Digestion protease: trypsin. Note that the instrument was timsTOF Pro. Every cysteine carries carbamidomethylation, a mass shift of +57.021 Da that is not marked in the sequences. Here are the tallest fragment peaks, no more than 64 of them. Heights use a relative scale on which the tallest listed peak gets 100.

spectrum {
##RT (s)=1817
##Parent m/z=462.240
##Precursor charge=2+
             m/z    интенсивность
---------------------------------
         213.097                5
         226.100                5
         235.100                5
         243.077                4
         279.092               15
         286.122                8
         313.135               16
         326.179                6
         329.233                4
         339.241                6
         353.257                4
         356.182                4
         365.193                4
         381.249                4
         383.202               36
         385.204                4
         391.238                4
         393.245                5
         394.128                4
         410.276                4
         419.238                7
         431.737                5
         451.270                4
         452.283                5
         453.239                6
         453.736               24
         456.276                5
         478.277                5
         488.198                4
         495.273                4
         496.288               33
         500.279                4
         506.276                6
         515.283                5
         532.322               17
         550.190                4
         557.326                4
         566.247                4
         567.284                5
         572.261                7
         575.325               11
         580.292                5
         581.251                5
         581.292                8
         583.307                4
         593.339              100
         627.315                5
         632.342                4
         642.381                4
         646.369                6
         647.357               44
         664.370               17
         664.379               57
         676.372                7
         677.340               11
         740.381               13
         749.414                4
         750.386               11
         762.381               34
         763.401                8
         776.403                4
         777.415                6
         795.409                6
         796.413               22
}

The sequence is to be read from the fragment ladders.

For the precursor at m/z 462.240 in charge state 2+, the neutral mass is 922.465 Da.

Start at 19.018 (water plus a proton) and follow the y series from the C-terminus:
y2 213.097: +194.079 = maybe G + H; order not shown
y3 326.179: +113.082 = L/I
y4 383.202: +57.023 = G
y5 496.288: +113.086 = L/I
y6 593.339: +97.051 = P
y7 664.379: +71.040 = A
y8 795.409: +131.030 = M
Spacing between the final y ion and MH+: 128.06 = Q

So far the sequence reads QMAPLGL[gap 194.079], with masses in place of the unread parts. I and L are not distinguished.

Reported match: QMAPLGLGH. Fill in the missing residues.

194.079 Da is GH, whose residues add up to 194.080.
Its calculated mass is 922.469 Da, and the precursor gives 922.465.

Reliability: 99%
Labelled peaks:
ion	m/z
y6	593.339
y7	664.379
y4	383.202
y5	496.288
precursor-NH3(2+)	453.736
b3-H2O	313.135
b8-H2O	750.386
precursor-H2O(2+)	453.239
y8	795.409
y3	326.179
b6-H2O	580.292
y2	213.097
y4-H2O	365.193
b2-NH3	243.077
internal PLGL	381.249